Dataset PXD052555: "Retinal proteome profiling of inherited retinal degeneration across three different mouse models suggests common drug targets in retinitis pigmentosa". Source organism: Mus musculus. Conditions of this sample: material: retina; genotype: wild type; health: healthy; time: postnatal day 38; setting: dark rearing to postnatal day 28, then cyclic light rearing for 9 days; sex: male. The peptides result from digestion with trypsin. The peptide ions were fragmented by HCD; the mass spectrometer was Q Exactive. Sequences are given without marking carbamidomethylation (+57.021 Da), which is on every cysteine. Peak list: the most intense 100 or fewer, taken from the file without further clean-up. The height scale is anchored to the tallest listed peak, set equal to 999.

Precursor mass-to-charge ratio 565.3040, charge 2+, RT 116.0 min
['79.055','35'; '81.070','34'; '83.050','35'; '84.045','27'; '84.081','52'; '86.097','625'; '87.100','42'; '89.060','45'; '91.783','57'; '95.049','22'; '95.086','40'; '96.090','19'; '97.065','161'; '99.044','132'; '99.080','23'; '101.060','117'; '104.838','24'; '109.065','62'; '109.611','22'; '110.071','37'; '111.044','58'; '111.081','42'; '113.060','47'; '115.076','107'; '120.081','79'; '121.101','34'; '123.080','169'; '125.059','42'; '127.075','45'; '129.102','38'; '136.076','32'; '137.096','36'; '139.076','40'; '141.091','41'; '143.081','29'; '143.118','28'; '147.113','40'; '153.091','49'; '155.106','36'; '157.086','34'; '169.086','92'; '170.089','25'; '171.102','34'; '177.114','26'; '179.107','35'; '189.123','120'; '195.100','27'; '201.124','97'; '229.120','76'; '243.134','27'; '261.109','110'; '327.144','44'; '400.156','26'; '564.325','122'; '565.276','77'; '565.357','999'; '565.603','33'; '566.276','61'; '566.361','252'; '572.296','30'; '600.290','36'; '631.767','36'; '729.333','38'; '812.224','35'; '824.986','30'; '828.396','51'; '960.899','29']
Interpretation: DLEELEVILG
Confidence in the match: secure
Molecular formula: C50H84N10O19
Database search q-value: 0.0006
From protein: Regulator of microtubule dynamics protein 3 (Rmdn3, Q3UJU9)
Protein positions: 461-470
Precursor neutral mass: 1128.593 Da
Order taken from the database: D1-L2, E3-L5, L9-G10
Explained peaks: 84.045 -> Imm-E-18 | 86.097 -> Imm-L/I | 87.100 -> Imm-L/I 13C | 189.123 -> y2 | 201.124 -> a2 | 229.120 -> b2 | 572.296 -> a5 | 600.290 -> b5 | 729.333 -> b6 | 828.396 -> b7